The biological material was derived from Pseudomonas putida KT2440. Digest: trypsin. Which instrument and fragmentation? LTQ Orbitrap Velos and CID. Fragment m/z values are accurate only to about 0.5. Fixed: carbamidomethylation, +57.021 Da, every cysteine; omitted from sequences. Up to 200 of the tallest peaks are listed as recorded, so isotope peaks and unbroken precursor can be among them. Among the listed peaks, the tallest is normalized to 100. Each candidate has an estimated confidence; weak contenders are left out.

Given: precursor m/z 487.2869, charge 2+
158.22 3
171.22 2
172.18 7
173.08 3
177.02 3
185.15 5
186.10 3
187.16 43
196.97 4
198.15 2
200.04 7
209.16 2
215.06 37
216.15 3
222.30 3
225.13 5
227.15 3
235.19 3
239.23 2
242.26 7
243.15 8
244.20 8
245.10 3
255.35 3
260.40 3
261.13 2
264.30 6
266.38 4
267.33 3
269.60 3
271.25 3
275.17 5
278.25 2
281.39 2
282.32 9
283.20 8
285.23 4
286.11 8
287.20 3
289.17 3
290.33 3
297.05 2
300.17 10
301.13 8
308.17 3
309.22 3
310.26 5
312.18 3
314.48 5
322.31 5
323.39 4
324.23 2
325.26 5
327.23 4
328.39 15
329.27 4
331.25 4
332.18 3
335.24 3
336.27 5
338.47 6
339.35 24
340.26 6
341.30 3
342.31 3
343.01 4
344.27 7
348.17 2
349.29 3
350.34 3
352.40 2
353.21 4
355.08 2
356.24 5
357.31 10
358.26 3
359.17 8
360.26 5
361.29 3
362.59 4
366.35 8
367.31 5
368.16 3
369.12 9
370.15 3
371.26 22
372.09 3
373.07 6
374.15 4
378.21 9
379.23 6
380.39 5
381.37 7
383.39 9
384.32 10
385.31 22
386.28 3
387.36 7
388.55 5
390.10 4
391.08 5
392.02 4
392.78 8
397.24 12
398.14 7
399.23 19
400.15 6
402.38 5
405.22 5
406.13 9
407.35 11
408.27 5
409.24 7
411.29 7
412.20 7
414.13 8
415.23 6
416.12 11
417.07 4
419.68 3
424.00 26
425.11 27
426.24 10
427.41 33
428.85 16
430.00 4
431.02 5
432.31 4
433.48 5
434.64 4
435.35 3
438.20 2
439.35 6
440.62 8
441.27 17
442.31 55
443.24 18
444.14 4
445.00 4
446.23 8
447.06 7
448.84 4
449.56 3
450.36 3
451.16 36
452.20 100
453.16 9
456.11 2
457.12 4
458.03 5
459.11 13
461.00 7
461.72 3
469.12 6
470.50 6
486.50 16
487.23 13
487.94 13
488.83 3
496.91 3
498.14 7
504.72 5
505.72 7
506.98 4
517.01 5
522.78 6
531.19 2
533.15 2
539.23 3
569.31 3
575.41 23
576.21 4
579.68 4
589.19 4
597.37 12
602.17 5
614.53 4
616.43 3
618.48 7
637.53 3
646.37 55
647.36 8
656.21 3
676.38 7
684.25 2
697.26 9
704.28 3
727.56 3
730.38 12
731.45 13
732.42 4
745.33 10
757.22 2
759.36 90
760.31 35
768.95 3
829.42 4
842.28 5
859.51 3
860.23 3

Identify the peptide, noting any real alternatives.
TLLAYPAPK
Probability correct: 95%

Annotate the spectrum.
187.16,a2
215.06,b2
300.17,a3
328.39,b3
399.23,b4
400.15,b4 13C
575.41,y5
646.37,y6
647.36,y6 13C
730.38,b7
759.36,y7
760.31,y7 13C

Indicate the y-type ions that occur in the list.
y5, y6 and y7.

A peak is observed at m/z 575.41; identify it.
m/z 575.41 is labelled y5, which refers to the last 5 residues (YPAPK), charge 1+.

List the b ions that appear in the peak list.
b2, b3, b4 and b7.

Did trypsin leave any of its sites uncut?
Zero missed sites.